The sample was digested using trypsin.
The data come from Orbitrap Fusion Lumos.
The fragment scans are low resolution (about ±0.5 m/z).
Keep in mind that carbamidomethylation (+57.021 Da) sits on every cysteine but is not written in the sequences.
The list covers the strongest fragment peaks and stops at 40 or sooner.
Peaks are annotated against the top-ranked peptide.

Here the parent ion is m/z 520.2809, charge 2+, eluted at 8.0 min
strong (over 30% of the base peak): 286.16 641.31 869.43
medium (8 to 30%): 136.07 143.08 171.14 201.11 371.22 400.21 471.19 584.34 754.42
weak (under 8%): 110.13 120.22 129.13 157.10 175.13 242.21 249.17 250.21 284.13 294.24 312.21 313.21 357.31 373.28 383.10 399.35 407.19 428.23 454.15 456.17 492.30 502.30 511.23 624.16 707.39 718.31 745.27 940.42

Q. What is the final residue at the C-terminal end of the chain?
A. That is arginine (R).

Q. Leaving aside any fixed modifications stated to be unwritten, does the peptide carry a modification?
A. No, there is none to report.

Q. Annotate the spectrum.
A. 175.13 is y1 +R | 312.21 is y2 +H | 641.31 is y5 +EIS | 754.42 is y6 +I | 869.43 is y7 +D | 171.14 is b2 +GI | 286.16 is b3 +D | 157.10 is y1-H2O | 294.24 is y2-H2O | 143.08 is a2 | 371.22 is a4 | 110.13 is imm H

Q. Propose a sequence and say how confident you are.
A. GIDIEISHR - almost certain

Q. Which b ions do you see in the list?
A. b2 and b3.

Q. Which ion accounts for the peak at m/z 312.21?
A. At m/z 312.21: y2, corresponding to the last 2 residues (HR), charge 1+.

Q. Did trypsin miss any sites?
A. No, none.

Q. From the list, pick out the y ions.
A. y1, y2, y5, y6 and y7.